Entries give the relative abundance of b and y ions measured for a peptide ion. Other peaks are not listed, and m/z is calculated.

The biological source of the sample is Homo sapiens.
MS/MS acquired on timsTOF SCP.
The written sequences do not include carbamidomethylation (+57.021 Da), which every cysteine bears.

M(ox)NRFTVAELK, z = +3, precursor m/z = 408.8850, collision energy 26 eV
260.197 67 y2+
389.239 54 y3+
418.187 26 b3+
460.277 42 y4+
482.285 100 y8++
559.345 53 y5+
666.303 51 b5+
765.371 34 b6+
807.461 29 y7+

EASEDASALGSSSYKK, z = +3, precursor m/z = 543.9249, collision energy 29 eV
275.208 60 y2+
306.671 95 y5++
435.240 67 y8++
438.271 100 y3+
514.275 57 y10++
525.303 66 y4+
549.793 83 y11++
603.226 34 b6+
607.307 77 y12++
612.335 59 y5+
671.828 59 y13++
690.258 90 b7+
699.367 53 y6+
715.344 46 y14++
750.862 54 y15++
756.389 68 y7+
761.295 37 b8+
869.473 38 y8+
940.510 47 y9+
1027.542 62 y10+

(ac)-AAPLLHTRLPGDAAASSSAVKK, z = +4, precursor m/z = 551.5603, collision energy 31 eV
275.208 57 y2+
282.145 29 b3+
374.276 47 y3+
395.229 33 b4+
424.745 79 y9++
445.313 49 y4+
451.764 51 b8++
460.264 66 y10++
532.345 41 y5+
619.377 100 y6+
642.857 53 b12++
645.372 13 b6+
678.375 53 b13++
706.409 69 y7+
713.894 81 b14++
746.420 39 b7+
749.412 29 b15++
777.446 43 y8+
779.931 47 y16++
792.928 53 b16++
848.460 38 y17++
848.484 56 y9+
905.003 53 y18++
919.521 13 y10+

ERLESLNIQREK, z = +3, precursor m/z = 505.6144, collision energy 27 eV
280.661 44 y4++
308.158 58 b5++
337.203 61 y5++
364.701 75 b6++
394.225 40 y6++
432.257 84 y3+
450.767 73 y7++
478.264 57 b8++
528.278 37 b4+
542.293 70 b9++
560.315 41 y4+
615.310 100 b5+
615.346 52 y10++
673.399 28 y5+
684.865 50 b11++
728.394 51 b6+
787.442 79 y6+
842.437 46 b7+
955.521 25 b8+
987.558 36 y8+

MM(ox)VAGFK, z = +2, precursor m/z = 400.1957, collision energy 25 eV
279.083 26 b2+
294.181 29 y2+
351.203 35 y3+
378.152 23 b3+
422.240 21 y4+
449.189 17 b4+
506.210 18 b5+
521.308 100 y5+
653.279 18 b6+
668.344 71 y6+

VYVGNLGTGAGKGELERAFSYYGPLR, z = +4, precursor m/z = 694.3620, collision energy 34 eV
263.139 75 b2+
362.207 24 b3+
533.272 70 b5+
615.325 84 y10++
829.420 41 y14++
893.468 100 y15++
986.008 79 y18++
1002.504 59 y8+
1065.042 53 y20++
1207.117 74 y23++

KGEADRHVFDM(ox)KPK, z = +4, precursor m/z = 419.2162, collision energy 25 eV
244.166 100 y2+
260.152 93 y4++
329.169 78 b6++
372.261 79 y3+
391.199 76 y6++
397.699 98 b7++
447.233 71 b8++
519.296 71 y4+
578.281 53 b10++
634.323 71 y5+
657.331 70 b6+
680.346 44 y11++
744.867 87 y12++
781.391 76 y6+
794.390 37 b7+

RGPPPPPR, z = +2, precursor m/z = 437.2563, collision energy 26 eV
272.172 60 y2+
311.183 67 b3+
408.235 100 b4+
505.288 54 b5+
563.330 58 y5+
602.341 58 b6+
660.383 38 y6+
717.404 51 y7+

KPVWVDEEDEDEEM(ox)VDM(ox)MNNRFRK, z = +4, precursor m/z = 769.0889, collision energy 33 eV
325.223 62 b3+
363.203 59 b6++
427.724 61 b7++
450.282 32 y3+
511.303 20 b4+
556.776 90 y8++
610.371 23 b5+
614.280 58 b10++
614.290 73 y9++
663.824 36 y10++
671.794 44 b11++
725.398 15 b6+
736.315 29 b12++
737.342 54 y11++
801.863 51 y12++
854.441 28 b7+
866.384 100 y13++
874.354 74 b14++
983.483 39 b8+
988.419 32 y15++
1227.553 42 b10+

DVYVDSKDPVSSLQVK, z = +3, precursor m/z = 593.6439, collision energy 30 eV
378.166 77 b3+
461.711 100 b8++
592.261 48 b5+
651.849 50 y12++
661.388 40 y6+
857.509 79 y8+
922.415 36 b8+
972.536 58 y9+